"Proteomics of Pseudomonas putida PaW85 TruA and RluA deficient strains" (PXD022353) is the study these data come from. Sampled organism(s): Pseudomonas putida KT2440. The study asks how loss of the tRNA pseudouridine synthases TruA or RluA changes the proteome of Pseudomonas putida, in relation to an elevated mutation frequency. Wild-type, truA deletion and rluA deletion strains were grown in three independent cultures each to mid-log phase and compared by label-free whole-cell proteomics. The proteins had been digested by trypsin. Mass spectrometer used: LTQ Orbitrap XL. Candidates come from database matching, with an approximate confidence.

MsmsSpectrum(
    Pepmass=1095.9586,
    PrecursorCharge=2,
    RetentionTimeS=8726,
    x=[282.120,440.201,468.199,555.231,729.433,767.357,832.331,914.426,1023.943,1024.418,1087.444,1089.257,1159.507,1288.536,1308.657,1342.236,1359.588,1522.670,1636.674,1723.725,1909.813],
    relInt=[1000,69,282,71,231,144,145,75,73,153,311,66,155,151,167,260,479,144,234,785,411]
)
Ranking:
1. SGHWSNYAENMFTTSSESR 99%
Monoisotopic mass: 2189.9072 Da
Precursor error: -2.1 ppm
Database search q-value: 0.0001
Source protein: Threonine--tRNA ligase (thrS, Q88K27)
Protein positions: 306-324
Measured neutral mass: 2189.903 Da
Peak annotations: 282.12 (b3), 1723.73 (y15), 1359.59 (y12), 1909.81 (y16), 1087.44 (precursor-NH3²⁺), 468.20 (b4), 1636.67 (y14), 1159.51 (y10), 1288.54 (y11), 832.33 (b7), 1522.67 (y13), 767.36 (y7), 914.43 (y8), 1023.94 (y17²⁺), 555.23 (b5)